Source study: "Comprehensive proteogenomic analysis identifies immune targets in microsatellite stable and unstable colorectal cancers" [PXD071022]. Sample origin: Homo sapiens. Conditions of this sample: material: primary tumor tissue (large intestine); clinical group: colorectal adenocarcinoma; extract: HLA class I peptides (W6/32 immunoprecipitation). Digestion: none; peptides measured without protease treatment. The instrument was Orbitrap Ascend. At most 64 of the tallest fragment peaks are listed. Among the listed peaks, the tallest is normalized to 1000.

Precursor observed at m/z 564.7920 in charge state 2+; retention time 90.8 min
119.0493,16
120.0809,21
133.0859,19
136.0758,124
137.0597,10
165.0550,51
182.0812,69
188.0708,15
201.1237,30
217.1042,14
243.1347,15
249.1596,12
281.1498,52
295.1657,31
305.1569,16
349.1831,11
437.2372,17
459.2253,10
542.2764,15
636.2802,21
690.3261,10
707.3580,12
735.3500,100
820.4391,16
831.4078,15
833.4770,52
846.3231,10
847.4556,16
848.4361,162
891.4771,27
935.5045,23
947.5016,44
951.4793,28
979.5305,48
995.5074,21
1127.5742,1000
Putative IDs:
* KNFDMVIVY (0.98)
Calculated monoisotopic mass: 1127.5685 Da
Explained intensity: 30%
Bonds covered: 4 of 8
Source protein: FACT complex subunit SPT16 (SUPT16H, Q9Y5B9)
Precursor neutral mass: 1127.569 Da
Matched peaks: y1 182.0812 | y2 281.1498 | b5 636.2802 | b6 735.3500 | b7 848.4361 | b8 947.5016 | b7-NH3 831.4078 | a6 707.3580 | a7 820.4391 | internal DMVI 459.2253 | imm F 120.0809 | imm Y 136.0758